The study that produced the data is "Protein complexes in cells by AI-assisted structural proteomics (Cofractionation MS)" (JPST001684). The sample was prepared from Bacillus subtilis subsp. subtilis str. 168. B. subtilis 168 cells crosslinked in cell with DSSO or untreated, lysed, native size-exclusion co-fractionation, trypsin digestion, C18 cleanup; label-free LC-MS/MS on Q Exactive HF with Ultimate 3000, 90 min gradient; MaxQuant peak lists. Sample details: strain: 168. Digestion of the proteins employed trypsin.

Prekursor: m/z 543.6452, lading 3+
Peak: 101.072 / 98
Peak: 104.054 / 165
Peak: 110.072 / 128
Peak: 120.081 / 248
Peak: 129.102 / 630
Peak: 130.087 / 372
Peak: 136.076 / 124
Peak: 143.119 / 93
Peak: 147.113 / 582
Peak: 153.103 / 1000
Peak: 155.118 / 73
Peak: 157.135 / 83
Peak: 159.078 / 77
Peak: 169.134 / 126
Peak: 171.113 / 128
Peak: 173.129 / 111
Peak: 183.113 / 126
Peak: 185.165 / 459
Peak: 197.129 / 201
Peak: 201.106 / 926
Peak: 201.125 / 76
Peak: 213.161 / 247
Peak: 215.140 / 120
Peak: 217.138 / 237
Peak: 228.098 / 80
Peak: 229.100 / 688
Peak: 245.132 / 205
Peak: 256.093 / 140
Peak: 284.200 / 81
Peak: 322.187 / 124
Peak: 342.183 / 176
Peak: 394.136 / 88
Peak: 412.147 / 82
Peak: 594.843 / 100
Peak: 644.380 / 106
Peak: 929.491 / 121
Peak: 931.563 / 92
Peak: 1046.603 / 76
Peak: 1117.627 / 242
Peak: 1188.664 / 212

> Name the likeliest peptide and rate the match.
PMLVAADIYRPAAIK (firm)

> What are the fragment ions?
imm. M: 104.054
y1-18: 129.102
y1-17: 130.087
imm. Y: 136.076
int. VA-28: 143.119
y1: 147.113
int. VA: 171.113
int. LV-28: 185.165
a2: 201.106
int. LV: 213.161
int. ML-28: 217.138
b2: 229.100
int. ML: 245.132
b3: 342.183
y11^2+: 594.843
y12^2+: 644.380
y8: 931.563
y9: 1046.603
y10: 1117.627
y11: 1188.664

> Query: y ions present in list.
y1, y8, y9, y10, y11 and y12.